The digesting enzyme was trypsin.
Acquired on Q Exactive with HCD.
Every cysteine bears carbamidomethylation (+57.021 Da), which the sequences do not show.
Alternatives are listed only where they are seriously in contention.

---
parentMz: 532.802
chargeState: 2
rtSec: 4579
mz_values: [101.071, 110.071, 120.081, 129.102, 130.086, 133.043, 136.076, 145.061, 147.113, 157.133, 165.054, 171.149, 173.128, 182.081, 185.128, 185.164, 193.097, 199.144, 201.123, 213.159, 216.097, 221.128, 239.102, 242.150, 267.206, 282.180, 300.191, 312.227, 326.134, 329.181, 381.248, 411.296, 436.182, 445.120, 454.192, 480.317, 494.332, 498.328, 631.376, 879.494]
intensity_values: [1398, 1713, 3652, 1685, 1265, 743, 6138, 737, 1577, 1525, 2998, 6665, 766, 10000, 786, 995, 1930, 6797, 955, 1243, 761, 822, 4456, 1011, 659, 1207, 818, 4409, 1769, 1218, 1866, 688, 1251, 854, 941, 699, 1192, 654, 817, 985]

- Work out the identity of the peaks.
  Imm-Q at 101.07 | Imm-Y at 136.08 | SG internal at 145.06 | a2 at 171.15 | SL-CO internal at 173.13 | y1 at 182.08 | VL-CO internal at 185.16 | b2 at 199.14 | SL internal at 201.12 | VL internal at 213.16 | QS internal at 216.10 | y2 at 239.10 | LQ internal at 242.15 | LVS-H2O internal at 282.18 | LVS internal at 300.19 | b3 at 312.23 | y3 at 326.13 | SLQ internal at 329.18 | b4 at 411.30 | y4-H2O at 436.18 | y4 at 454.19 | b5-H2O at 480.32 | b5 at 498.33

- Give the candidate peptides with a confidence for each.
  VVLVSLQSGY [0.99]

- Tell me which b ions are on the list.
  b2, b3, b4 and b5.

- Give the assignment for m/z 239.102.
  The ion y2 gives the peak at m/z 239.102; it corresponds to the last 2 residues (GY), charge 1+.